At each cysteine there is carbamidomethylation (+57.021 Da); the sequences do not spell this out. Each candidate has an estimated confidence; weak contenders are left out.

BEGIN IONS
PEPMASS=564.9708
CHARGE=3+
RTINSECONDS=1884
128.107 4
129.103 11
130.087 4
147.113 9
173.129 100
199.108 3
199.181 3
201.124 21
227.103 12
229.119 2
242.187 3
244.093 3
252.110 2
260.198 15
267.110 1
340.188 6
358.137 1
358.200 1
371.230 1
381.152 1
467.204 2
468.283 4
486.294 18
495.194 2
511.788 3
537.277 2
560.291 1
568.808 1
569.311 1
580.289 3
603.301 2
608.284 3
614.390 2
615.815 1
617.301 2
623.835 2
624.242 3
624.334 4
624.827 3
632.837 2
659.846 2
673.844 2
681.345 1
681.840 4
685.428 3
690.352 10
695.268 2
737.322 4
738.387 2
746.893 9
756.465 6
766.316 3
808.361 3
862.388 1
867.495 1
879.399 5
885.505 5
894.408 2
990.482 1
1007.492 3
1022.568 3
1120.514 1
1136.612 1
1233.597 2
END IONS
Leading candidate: SLIDQNHEAAKPEIK
Posterior probability: 99%
PTMs: none
Theoretical neutral mass: 1691.8842 Da
Mass error: +3.7 ppm
Backbone bonds with an ion: 12 of 14
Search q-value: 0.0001
Protein: YfdX protein (kuste3993, Q1Q417)
Position in protein: 96-110
Taxon: Kuenenia stuttgartiensis
Measured neutral mass: 1691.891 Da
Order taken from the database: S1-L2, P12-E13
Identified fragments: 129.10 is y1-H2O; 130.09 is y1-NH3; 147.11 is y1; 173.13 is a2; 199.11 is internal PE-CO; 201.12 is b2; 227.10 is internal PE; 229.12 is internal ID; 242.19 is y2-H2O; 244.09 is internal DQ; 252.11 is internal NH; 260.20 is y2; 267.11 is internal HE; 340.19 is internal PEI; 358.14 is internal DQN; 371.23 is y3-H2O; 381.15 is internal NHE; 468.28 is y4-H2O; 486.29 is y4; 495.19 is internal DQNH; 511.79 is y9++; 560.29 is y10-NH3++; 568.81 is y10++; 569.31 is y10++ M+1; 614.39 is y5; 623.84 is y11-H2O++; 632.84 is y11++; 681.35 is y12-H2O++; 681.84 is y12-NH3++; 685.43 is y6; 690.35 is y12++; 738.39 is y13-NH3++; 746.89 is y13++; 756.47 is y7; 867.50 is y8-H2O; 885.51 is y8; 1022.57 is y9; 1136.61 is y10

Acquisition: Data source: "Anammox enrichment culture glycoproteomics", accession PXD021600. Species listed for the study: Candidatus Kuenenia stuttgartensis and Candidatus Brocadia sapporoensis. Sample conditions: material: enrichment culture biomass. Digestion: trypsin. The measurements used Q Exactive as the mass spectrometer and HCD for fragmentation.